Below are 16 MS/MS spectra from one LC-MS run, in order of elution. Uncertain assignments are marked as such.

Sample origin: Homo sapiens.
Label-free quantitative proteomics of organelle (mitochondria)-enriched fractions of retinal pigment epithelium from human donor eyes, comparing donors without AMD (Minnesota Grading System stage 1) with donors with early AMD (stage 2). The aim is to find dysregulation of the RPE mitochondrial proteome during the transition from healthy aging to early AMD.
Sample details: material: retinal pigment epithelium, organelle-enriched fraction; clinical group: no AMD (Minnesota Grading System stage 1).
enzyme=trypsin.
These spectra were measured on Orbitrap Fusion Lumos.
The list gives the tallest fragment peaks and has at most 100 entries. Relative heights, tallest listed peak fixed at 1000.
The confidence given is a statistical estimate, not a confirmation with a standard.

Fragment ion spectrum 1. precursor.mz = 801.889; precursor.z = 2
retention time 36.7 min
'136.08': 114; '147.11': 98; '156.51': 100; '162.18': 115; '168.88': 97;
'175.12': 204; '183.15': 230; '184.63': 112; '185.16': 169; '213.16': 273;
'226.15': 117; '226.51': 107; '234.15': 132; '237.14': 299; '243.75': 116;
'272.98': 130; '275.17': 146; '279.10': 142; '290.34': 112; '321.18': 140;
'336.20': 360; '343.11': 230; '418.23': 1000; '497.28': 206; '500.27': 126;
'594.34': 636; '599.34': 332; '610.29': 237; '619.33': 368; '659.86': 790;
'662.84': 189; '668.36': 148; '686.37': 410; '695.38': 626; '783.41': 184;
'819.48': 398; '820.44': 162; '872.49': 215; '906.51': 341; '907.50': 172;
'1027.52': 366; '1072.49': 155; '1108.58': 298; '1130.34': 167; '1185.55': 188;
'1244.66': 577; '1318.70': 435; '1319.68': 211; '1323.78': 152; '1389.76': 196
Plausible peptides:
#1 YDSPINSASHIPSSK (prob. 99%)
Share of listed intensity explained: 24%
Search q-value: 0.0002
Neutral mass: 1601.763 Da
Peak labels:
147.11 → y1
234.15 → y2
321.18 → y3
418.23 → y4
668.36 → y6
1027.52 → y10
619.33 → y12^2
662.84 → y13^2
279.10 → b2
1072.49 → b10
1185.55 → b11
136.08 → imm. Y
Likely interfering peptide: IVAPISDSPKPPPQR, 2+, precursor 801.45. Ions: y1 175.12, b2 213.16, y4 497.28, y5 594.34, y7 819.48, y8 906.51, y10 1108.58, y12 1318.70, y13 1389.76

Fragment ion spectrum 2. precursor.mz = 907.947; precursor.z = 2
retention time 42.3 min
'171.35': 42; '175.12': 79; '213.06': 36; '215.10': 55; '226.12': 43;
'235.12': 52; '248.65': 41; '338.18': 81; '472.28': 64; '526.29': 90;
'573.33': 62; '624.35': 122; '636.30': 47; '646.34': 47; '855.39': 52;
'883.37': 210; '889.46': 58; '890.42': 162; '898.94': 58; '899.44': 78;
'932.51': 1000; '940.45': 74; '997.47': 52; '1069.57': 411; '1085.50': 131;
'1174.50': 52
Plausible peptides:
#1 VDESESVHPYVTPVTR (prob. 90%)
Share of listed intensity explained: 68%
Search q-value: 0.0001
Neutral mass: 1813.879 Da
Peak labels:
175.12 → y1
472.28 → y4
573.33 → y5
932.51 → y8
1069.57 → y9
215.10 → b2
883.37 → b8
526.29 → y9-H2O^2
898.94 → prec-H2O^2
235.12 → int. HP
899.44 → prec-H2O^2 isotope

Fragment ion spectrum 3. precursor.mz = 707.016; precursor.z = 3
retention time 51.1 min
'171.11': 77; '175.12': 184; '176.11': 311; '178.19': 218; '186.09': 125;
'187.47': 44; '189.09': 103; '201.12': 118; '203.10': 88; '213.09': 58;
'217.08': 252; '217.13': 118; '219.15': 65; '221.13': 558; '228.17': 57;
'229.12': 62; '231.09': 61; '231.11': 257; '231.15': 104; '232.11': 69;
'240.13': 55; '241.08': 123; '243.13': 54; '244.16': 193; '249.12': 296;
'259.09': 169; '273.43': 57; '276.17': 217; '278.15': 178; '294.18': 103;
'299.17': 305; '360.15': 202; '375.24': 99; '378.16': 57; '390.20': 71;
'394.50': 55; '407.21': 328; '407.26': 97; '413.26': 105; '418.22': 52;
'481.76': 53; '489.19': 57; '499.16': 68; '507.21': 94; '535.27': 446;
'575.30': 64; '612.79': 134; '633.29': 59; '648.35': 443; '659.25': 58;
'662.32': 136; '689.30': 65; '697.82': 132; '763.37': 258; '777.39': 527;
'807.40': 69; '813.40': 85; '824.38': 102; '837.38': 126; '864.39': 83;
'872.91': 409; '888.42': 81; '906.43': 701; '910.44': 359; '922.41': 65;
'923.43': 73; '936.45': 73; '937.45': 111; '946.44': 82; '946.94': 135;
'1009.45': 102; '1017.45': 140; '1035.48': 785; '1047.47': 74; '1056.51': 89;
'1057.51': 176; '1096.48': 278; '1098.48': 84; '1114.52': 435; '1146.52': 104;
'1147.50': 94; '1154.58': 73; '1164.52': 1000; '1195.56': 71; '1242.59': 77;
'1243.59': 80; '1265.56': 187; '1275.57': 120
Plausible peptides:
#1 KVFPPDEIEQVSNKDDMK (prob. 90%)
Share of listed intensity explained: 15%
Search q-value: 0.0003
Neutral mass: 2118.026 Da
Peak labels:
278.15 → y2
837.38 → y7
936.45 → y8
824.38 → y14^2
872.91 → y15^2
946.44 → y16^2
228.17 → b2
375.24 → b3
813.40 → b7
407.21 → b7^2
1047.47 → y9-NH3
864.39 → y15-NH3^2
937.45 → y16-H2O^2
276.17 → b5-H2O^2
946.94 → y16^2 isotope
Likely interfering peptide: FTEEEELQMTR, 2+, precursor 706.82. Ions: y1 175.12, b2 249.12, b3 378.16, y4 535.27, y5 648.35, y6 777.39, y7 906.43, y8 1035.48, y9 1164.52, y10 1265.56

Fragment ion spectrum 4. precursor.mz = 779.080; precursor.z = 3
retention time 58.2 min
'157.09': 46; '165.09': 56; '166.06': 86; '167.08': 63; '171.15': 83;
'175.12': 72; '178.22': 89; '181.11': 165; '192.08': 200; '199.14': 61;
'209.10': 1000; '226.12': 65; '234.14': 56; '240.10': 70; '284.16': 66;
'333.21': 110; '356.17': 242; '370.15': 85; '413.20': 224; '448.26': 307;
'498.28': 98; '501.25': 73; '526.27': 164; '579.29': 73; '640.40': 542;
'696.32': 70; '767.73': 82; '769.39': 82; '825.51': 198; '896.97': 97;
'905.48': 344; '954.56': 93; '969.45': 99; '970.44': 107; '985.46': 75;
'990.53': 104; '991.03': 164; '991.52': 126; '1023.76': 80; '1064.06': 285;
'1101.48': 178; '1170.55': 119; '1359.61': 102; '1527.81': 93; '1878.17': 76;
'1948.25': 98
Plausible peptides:
#1 AHFGLPSVEAEDKEGKPPISVK (prob. 90%)
Share of listed intensity explained: 56%
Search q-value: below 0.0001
Neutral mass: 2334.218 Da
Peak labels:
333.21 → y3
640.40 → y6
825.51 → y8
954.56 → y9
905.48 → y17^2
990.53 → y19^2
1064.06 → y20^2
209.10 → b2
356.17 → b3
413.20 → b4
526.27 → b5
181.11 → a2
498.28 → a5
284.16 → int. PSV
991.03 → y19^2 isotope

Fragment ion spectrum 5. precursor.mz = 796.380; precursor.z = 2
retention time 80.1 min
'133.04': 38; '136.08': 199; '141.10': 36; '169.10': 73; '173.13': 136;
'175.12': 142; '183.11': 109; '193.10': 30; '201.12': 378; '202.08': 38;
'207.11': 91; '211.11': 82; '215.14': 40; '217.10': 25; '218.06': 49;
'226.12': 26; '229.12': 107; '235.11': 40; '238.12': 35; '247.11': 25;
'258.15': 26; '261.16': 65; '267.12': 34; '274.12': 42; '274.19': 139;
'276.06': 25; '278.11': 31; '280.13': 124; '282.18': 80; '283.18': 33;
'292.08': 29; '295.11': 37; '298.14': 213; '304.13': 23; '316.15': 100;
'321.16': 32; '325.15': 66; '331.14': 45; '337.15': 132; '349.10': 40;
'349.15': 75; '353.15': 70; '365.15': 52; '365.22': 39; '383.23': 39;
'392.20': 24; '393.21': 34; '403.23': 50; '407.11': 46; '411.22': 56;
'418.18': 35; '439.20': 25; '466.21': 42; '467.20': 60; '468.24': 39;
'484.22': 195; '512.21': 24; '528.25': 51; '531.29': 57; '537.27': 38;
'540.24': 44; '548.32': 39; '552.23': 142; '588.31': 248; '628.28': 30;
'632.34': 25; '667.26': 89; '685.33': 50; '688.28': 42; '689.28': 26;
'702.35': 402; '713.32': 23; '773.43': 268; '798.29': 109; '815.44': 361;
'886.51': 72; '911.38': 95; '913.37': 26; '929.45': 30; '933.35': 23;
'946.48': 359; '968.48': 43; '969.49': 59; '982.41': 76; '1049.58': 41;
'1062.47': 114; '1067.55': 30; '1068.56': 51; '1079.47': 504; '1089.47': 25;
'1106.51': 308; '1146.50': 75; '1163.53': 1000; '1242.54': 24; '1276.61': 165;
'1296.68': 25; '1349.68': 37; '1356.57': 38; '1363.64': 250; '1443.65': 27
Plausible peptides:
#1 EVSLGC[+57.0215]MLNGQEVR (prob. 99%)
Share of listed intensity explained: 52%
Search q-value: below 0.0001
Neutral mass: 1590.745 Da
Peak labels:
175.12 → y1
274.19 → y2
403.23 → y3
531.29 → y4
588.31 → y5
702.35 → y6
815.44 → y7
946.48 → y8
1106.51 → y9
1163.53 → y10
1276.61 → y11
1363.64 → y12
229.12 → b2
316.15 → b3
685.33 → y6-NH3
929.45 → y8-NH3
1146.50 → y10-NH3
211.11 → b2-H2O
298.14 → b3-H2O
411.22 → b4-H2O
468.24 → b5-H2O
628.28 → b6-H2O
201.12 → a2
218.06 → int. GC[+57.0215]
258.15 → int. SLG
292.08 → int. C[+57.0215]M
331.14 → int. LGC[+57.0215]
349.10 → int. GC[+57.0215]M
418.18 → int. SLGC[+57.0215]
133.04 → imm. C(cam)
Likely interfering peptide: FSGGYPALMDC[+57.0215]MNK, 2+, precursor 795.84. Ions: b2 235.11, y2 261.16, b4 349.15, y3 392.20, b5 512.21, y4 552.23, y5 667.26, y6 798.29, y7 911.38, y8 982.41, y9 1079.47, y10 1242.54, y12 1356.57

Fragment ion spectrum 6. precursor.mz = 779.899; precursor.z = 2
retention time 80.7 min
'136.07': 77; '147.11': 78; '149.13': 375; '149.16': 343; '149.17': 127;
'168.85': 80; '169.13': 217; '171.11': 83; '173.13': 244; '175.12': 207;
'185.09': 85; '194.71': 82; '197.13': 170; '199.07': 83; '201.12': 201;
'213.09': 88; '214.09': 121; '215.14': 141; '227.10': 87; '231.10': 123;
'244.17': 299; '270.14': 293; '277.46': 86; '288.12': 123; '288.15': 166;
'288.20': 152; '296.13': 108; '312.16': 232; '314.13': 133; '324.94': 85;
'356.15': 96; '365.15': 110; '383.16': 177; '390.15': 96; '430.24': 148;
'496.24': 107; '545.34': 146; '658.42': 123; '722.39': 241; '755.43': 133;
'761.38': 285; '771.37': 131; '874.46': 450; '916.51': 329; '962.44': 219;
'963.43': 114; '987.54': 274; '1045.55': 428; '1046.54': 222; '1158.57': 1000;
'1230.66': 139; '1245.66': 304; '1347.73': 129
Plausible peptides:
#1 DPTSLEEEIKEIR (prob. 99%)
Share of listed intensity explained: 26%
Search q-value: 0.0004
Neutral mass: 1557.783 Da
Peak labels:
175.12 → y1
288.20 → y2
545.34 → y4
658.42 → y5
916.51 → y7
1045.55 → y8
1245.66 → y10
722.39 → y12^2
213.09 → b2
314.13 → b3
296.13 → b3-H2O
383.16 → b4-H2O
496.24 → b5-H2O
185.09 → a2

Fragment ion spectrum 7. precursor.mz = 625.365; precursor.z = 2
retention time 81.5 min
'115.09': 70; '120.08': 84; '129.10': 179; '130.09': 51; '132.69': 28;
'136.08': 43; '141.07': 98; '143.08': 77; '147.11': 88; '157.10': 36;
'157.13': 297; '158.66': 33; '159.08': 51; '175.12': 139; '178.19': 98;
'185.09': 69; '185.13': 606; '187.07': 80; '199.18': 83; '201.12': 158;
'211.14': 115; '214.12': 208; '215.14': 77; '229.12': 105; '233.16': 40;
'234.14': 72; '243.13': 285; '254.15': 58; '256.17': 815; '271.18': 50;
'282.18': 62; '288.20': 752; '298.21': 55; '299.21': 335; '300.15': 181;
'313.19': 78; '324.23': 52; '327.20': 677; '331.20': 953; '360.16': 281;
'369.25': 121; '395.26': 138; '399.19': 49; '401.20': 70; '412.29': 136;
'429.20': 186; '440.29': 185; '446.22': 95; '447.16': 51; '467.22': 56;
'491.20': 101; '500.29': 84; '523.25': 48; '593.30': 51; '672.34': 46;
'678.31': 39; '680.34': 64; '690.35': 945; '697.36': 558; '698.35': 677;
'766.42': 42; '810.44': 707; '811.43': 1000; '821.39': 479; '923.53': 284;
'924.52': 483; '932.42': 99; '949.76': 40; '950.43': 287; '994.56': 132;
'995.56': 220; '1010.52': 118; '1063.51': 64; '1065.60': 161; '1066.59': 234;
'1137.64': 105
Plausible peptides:
#1 ALAAYRASLVSK (prob. 90%)
Share of listed intensity explained: 24%
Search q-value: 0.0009
Neutral mass: 1248.715 Da
Peak labels:
147.11 → y1
234.14 → y2
923.53 → y8
994.56 → y9
1065.60 → y10
185.13 → b2
256.17 → b3
327.20 → b4
129.10 → y1-H2O
130.09 → y1-NH3
500.29 → b10-NH3^2
157.13 → a2
299.21 → a4
136.08 → imm. Y
Likely interfering peptide: ADIEMPFDPSK, 2+, precursor 625.29. Ions: b2 187.07, b3 300.15, y3 331.20, b4 429.20, y4 446.22, y6 690.35, y7 821.39, y8 950.43, y9 1063.51

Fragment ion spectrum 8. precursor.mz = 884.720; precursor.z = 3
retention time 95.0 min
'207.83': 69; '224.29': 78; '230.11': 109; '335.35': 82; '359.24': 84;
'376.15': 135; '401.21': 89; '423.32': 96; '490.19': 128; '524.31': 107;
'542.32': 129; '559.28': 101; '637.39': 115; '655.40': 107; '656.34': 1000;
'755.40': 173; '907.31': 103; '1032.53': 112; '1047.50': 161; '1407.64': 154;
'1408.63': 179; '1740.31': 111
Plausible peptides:
#1 YADIESSNYMAPYDNYVPSAPER (prob. 60%)
Neutral mass: 2651.138 Da
Peak labels:
401.21 → y3
559.28 → y5
656.34 → y6
755.40 → y7
1407.64 → y12
376.15 → int. PYD
490.19 → int. PYDN

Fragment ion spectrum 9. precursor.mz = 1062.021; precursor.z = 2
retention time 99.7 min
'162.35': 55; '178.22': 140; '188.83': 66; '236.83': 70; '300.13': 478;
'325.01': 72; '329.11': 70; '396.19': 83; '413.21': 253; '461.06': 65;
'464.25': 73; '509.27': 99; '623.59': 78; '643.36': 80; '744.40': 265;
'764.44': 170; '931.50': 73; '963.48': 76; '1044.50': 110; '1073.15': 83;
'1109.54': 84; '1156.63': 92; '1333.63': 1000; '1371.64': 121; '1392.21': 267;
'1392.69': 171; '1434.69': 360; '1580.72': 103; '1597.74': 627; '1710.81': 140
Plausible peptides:
#1 NGQLIYTPFTEDTPSVGQR (prob. 90%)
Share of listed intensity explained: 64%
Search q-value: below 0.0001
Neutral mass: 2122.027 Da
Peak labels:
643.36 → y6
744.40 → y7
1333.63 → y12
1434.69 → y13
1597.74 → y14
1710.81 → y15
300.13 → b3
413.21 → b4
1580.72 → y14-NH3
396.19 → b4-NH3
509.27 → b5-NH3

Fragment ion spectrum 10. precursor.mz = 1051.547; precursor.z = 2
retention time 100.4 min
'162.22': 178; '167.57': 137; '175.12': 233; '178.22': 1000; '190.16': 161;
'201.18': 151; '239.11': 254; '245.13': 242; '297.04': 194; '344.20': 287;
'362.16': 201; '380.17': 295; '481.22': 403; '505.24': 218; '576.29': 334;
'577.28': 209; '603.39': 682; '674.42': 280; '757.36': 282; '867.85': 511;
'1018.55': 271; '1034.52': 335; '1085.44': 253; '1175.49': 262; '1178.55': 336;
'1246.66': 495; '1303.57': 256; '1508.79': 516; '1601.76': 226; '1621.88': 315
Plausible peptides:
#1 NQHTLYVEVTNEAPFVLK (prob. 90%)
Share of listed intensity explained: 53%
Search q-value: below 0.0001
Neutral mass: 2101.079 Da
Peak labels:
603.39 → y5
674.42 → y6
1018.55 → y9
1246.66 → y11
1508.79 → y13
1621.88 → y14
380.17 → b3
481.22 → b4
757.36 → b6
362.16 → b3-H2O
576.29 → b5-H2O
577.28 → b5-NH3
239.11 → int. HT
245.13 → int. PF
344.20 → int. PFV

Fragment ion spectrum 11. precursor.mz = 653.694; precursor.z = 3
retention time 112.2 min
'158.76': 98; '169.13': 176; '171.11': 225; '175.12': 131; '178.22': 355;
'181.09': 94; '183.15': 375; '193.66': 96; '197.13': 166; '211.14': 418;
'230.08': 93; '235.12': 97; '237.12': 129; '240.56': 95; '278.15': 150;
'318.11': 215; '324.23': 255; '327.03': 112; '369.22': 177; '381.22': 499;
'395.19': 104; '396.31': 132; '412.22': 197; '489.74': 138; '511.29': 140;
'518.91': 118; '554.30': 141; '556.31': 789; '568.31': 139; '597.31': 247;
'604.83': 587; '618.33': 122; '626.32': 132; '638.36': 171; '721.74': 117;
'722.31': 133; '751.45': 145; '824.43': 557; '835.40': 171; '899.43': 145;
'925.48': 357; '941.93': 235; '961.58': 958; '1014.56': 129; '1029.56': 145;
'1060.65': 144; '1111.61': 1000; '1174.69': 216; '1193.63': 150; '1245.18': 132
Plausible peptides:
#1 GIMADPTVNVPLLGTVPHK (prob. 90%)
Share of listed intensity explained: 27%
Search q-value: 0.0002
Neutral mass: 1958.060 Da
Peak labels:
381.22 → y3
638.36 → y6
961.58 → y9
1060.65 → y10
1174.69 → y11
171.11 → b2
899.43 → b9
318.11 → int. MAD
324.23 → int. PLL
412.22 → int. PTVN
511.29 → int. PTVNV

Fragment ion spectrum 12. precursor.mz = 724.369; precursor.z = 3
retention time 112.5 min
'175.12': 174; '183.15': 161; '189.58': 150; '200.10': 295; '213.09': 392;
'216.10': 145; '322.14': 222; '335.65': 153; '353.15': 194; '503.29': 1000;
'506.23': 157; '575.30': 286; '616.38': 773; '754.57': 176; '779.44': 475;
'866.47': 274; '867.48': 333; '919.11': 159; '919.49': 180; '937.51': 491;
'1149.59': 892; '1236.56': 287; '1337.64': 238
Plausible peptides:
#1 AQSLSYALTSPDASYLGSIAR (prob. 90%)
Share of listed intensity explained: 71%
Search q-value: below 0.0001
Neutral mass: 2170.085 Da
Peak labels:
175.12 → y1
503.29 → y5
616.38 → y6
779.44 → y7
866.47 → y8
937.51 → y9
1149.59 → y11
575.30 → y11^2
200.10 → b2
213.09 → int. PD
216.10 → int. QS
322.14 → int. SYA

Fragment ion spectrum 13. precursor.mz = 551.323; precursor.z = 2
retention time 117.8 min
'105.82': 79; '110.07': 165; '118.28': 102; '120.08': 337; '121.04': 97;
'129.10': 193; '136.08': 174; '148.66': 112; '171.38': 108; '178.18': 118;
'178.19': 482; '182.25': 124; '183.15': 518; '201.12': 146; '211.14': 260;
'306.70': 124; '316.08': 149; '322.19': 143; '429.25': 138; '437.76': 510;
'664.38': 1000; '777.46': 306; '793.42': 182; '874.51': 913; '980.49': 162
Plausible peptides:
#1 GGLPITQLFR (prob. 90%)
Share of listed intensity explained: 60%
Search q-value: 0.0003
Neutral mass: 1100.631 Da
Peak labels:
322.19 → y2
664.38 → y5
777.46 → y6
874.51 → y7
437.76 → y7^2
183.15 → int. LP-CO
211.14 → int. LP
120.08 → imm. F

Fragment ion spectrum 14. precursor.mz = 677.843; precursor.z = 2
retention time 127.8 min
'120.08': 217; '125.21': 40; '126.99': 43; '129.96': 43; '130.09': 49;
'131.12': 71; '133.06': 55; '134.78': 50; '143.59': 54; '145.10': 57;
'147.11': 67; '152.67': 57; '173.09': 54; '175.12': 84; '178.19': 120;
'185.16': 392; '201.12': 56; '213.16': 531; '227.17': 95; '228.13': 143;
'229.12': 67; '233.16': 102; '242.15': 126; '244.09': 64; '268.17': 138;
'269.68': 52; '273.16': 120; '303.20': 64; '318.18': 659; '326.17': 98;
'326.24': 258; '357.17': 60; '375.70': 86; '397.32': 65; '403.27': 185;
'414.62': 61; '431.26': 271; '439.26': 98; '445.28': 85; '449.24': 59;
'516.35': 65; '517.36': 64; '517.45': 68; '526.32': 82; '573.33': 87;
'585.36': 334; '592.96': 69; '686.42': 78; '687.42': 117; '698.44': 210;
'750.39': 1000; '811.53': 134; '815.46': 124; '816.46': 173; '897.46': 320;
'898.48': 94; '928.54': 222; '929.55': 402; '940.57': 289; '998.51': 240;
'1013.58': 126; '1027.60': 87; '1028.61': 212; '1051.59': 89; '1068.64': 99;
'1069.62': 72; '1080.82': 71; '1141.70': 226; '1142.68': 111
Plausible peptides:
#1 LDQTFPFSLMR (prob. 99%)
Share of listed intensity explained: 21%
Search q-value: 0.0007
Neutral mass: 1353.671 Da
Peak labels:
175.12 → y1
750.39 → y6
375.70 → y6^2
897.46 → y7
449.24 → y7^2
998.51 → y8
229.12 → b2
357.17 → b3
201.12 → a2
120.08 → imm. F
Likely interfering peptide: VLLVLELQGLQK, 2+, precursor 676.93. Ions: y1 147.11, b2 213.16, b3 326.24, y4 445.28, y5 573.33, y6 686.42, y7 815.46, y8 928.54

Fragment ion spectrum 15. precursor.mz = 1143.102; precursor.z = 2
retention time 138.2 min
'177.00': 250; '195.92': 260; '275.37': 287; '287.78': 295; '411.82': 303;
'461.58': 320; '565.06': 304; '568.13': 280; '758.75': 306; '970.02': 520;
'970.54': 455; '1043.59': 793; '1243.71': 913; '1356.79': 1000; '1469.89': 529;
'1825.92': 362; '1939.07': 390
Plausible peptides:
#1 TTGSPENEILTVHYLLEQIK (prob. 90%)
Share of listed intensity explained: 55%
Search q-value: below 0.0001
Neutral mass: 2284.189 Da
Peak labels:
1043.59 → y8
1243.71 → y10
1356.79 → y11
1469.89 → y12
1939.07 → y16
970.02 → y16^2

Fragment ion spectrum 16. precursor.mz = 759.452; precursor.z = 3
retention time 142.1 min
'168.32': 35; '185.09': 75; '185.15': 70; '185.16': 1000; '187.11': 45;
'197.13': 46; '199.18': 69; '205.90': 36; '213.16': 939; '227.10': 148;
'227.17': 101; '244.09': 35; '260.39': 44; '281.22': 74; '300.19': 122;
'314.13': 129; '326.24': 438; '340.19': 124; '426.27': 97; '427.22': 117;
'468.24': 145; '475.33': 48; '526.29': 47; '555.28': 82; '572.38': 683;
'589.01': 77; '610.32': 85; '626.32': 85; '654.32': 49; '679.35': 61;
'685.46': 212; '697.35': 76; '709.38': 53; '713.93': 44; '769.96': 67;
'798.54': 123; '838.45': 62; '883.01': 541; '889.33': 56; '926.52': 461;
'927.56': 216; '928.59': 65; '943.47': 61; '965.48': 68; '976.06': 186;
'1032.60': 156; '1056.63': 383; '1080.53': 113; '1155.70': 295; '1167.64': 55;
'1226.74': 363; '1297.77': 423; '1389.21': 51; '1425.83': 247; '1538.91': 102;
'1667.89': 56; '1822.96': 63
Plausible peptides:
#1 VLLVSPELQAAVEEILPSLKK (prob. 99%)
Share of listed intensity explained: 82%
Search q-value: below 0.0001
Neutral mass: 2275.334 Da
Peak labels:
475.33 → y4
572.38 → y5
685.46 → y6
798.54 → y7
1056.63 → y9
1155.70 → y10
1226.74 → y11
1297.77 → y12
1425.83 → y13
1538.91 → y14
769.96 → y14^2
883.01 → y16^2
926.52 → y17^2
976.06 → y18^2
1032.60 → y19^2
213.16 → b2
326.24 → b3
185.16 → a2
185.09 → int. SP
187.11 → int. VS
199.18 → int. LL-CO
227.10 → int. PE
227.17 → int. LL
300.19 → int. LVS
314.13 → int. SPE
340.19 → int. PEL
426.27 → int. PSLK
427.22 → int. SPEL
468.24 → int. PELQ
610.32 → int. PELQAA